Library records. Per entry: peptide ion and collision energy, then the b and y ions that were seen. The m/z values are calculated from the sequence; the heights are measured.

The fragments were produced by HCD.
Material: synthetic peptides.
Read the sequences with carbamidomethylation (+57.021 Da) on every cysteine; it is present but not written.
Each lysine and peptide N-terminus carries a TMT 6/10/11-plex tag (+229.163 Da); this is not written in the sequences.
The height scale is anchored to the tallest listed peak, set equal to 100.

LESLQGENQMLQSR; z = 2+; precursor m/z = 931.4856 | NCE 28
m/z=175.119 rel_int=42 id=y1,
m/z=262.151 rel_int=22 id=y2,
m/z=343.254 rel_int=84 id=b1,
m/z=390.210 rel_int=23 id=y3,
m/z=472.297 rel_int=100 id=b2,
m/z=503.294 rel_int=17 id=y4,
m/z=559.329 rel_int=51 id=b3,
m/z=634.334 rel_int=16 id=y5,
m/z=672.413 rel_int=54 id=b4,
m/z=762.393 rel_int=10 id=y6,
m/z=800.472 rel_int=61 id=b5,
m/z=857.493 rel_int=12 id=b6,
m/z=876.436 rel_int=37 id=y7,
m/z=986.536 rel_int=34 id=b7,
m/z=1005.478 rel_int=10 id=y8,
m/z=1062.500 rel_int=53 id=y9,
m/z=1100.578 rel_int=10 id=b8,
m/z=1190.558 rel_int=25 id=y10,
m/z=1228.637 rel_int=14 id=b9,
m/z=1303.642 rel_int=16 id=y11,
m/z=1359.678 rel_int=11 id=b10,
m/z=1390.674 rel_int=29 id=y12,
m/z=1472.762 rel_int=8 id=b11,
m/z=1519.717 rel_int=24 id=y13

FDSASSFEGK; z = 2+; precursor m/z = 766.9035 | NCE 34
m/z=376.276 rel_int=19 id=y1,
m/z=377.239 rel_int=25 id=b1,
m/z=433.297 rel_int=72 id=y2,
m/z=492.266 rel_int=100 id=b2,
m/z=562.340 rel_int=27 id=y3,
m/z=579.298 rel_int=38 id=b3,
m/z=650.335 rel_int=28 id=b4,
m/z=709.408 rel_int=22 id=y4,
m/z=737.367 rel_int=28 id=b5,
m/z=796.440 rel_int=27 id=y5,
m/z=824.399 rel_int=22 id=b6,
m/z=883.472 rel_int=25 id=y6,
m/z=954.509 rel_int=15 id=y7,
m/z=971.467 rel_int=15 id=b7,
m/z=1041.541 rel_int=33 id=y8,
m/z=1100.510 rel_int=23 id=b8,
m/z=1156.568 rel_int=18 id=y9,
m/z=1157.531 rel_int=13 id=b9

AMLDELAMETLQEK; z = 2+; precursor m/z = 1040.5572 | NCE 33
m/z=301.207 rel_int=48 id=b1,
m/z=376.276 rel_int=70 id=y1,
m/z=432.248 rel_int=58 id=b2,
m/z=505.318 rel_int=39 id=y2,
m/z=545.332 rel_int=30 id=b3,
m/z=633.377 rel_int=51 id=y3,
m/z=660.359 rel_int=100 id=b4,
m/z=746.461 rel_int=23 id=y4,
m/z=789.401 rel_int=62 id=b5,
m/z=847.509 rel_int=41 id=y5,
m/z=902.485 rel_int=55 id=b6,
m/z=973.523 rel_int=67 id=b7,
m/z=976.551 rel_int=23 id=y6,
m/z=1104.563 rel_int=31 id=b8,
m/z=1107.592 rel_int=41 id=y7,
m/z=1178.629 rel_int=45 id=y8,
m/z=1233.606 rel_int=30 id=b9,
m/z=1291.713 rel_int=24 id=y9,
m/z=1334.653 rel_int=20 id=b10,
m/z=1420.755 rel_int=28 id=y10,
m/z=1535.782 rel_int=8 id=y11

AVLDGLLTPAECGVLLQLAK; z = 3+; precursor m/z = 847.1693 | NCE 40
m/z=301.207 rel_int=13 id=b1,
m/z=376.276 rel_int=75 id=y1,
m/z=400.276 rel_int=25 id=b2,
m/z=401.273 rel_int=3 id=y5++,
m/z=447.313 rel_int=100 id=y2,
m/z=513.360 rel_int=16 id=b3,
m/z=560.397 rel_int=57 id=y3,
m/z=628.387 rel_int=51 id=b4,
m/z=685.408 rel_int=59 id=b5,
m/z=688.456 rel_int=50 id=y4,
m/z=798.492 rel_int=98 id=b6,
m/z=801.540 rel_int=38 id=y5,
m/z=911.576 rel_int=75 id=b7,
m/z=914.624 rel_int=28 id=y6,
m/z=1012.624 rel_int=99 id=b8,
m/z=1070.714 rel_int=6 id=y8,
m/z=1180.714 rel_int=9 id=b10,
m/z=1230.744 rel_int=5 id=y9,
m/z=1309.756 rel_int=9 id=b11,
m/z=1526.809 rel_int=2 id=b13,
m/z=1527.877 rel_int=3 id=y12